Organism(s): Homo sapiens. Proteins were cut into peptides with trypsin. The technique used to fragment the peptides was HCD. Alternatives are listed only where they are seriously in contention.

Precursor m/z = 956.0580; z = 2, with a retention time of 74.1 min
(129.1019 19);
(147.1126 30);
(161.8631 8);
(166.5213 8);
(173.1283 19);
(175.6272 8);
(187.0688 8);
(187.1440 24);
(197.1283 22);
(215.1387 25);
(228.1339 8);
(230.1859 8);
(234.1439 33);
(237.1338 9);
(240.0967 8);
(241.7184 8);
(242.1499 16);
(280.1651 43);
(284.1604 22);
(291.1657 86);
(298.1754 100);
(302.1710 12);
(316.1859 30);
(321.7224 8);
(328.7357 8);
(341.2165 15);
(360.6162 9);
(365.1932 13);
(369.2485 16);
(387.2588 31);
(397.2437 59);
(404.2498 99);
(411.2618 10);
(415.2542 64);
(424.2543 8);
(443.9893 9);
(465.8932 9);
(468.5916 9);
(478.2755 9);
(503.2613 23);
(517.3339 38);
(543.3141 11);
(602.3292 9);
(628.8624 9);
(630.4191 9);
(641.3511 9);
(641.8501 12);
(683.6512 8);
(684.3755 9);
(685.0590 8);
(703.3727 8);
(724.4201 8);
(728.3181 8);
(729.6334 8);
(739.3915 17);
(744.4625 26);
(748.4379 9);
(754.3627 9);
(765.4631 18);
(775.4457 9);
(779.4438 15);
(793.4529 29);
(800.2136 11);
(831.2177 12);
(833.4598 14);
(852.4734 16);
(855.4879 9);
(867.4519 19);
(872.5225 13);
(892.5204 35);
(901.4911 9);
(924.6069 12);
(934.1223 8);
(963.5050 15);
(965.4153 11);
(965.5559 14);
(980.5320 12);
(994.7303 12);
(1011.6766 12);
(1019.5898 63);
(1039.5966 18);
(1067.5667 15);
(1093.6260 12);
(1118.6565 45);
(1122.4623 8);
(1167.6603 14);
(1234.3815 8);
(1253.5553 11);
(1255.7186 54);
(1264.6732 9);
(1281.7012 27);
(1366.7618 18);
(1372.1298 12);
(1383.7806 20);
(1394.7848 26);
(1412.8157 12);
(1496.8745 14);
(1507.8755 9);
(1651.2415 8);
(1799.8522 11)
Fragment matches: 147.1126 y1 | 234.1439 y2 | 291.1657 y3 | 404.2498 y4 | 517.3339 y5 | 630.4191 y6 | 744.4625 y7 | 872.5225 y8 | 1019.5898 y9 | 1118.6565 y10 | 1255.7186 y11 | 1383.7806 y12 | 1496.8745 y13 | 215.1387 b2 | 316.1859 b3 | 415.2542 b4 | 793.4529 b7 | 892.5204 b8 | 1039.5966 b9 | 1167.6603 b10 | 1281.7012 b11 | 641.3511 b11 2+ | 1394.7848 b12 | 1507.8755 b13 | 129.1019 y1-H2O | 855.4879 y8-NH3 | 1366.7618 y12-NH3 | 197.1283 b2-H2O | 298.1754 b3-H2O | 397.2437 b4-H2O | 775.4457 b7-H2O | 1264.6732 b11-NH3 | 187.1440 a2 | 387.2588 a4 | 765.4631 a7 | 228.1339 internal-NL | 237.1338 internal-HV | 242.1499 internal-IQ | 284.1604 internal-TTV-H2O | 302.1710 internal-TTV | 341.2165 internal-VIQ | 365.1932 internal-QHV | 478.2755 internal-VIQH | 503.2613 internal-FQNL | 641.8501 b11 2+ iso1
Likeliest peptide: ITTVIQHVFQNLILGSK
How sure: 0.99
Modifications: none; Formula: C88H147N23O24; Protein match: Centromere protein H (CENPH, Q9H3R5); Position in protein: 208-224; Measured neutral mass: 1910.101 Da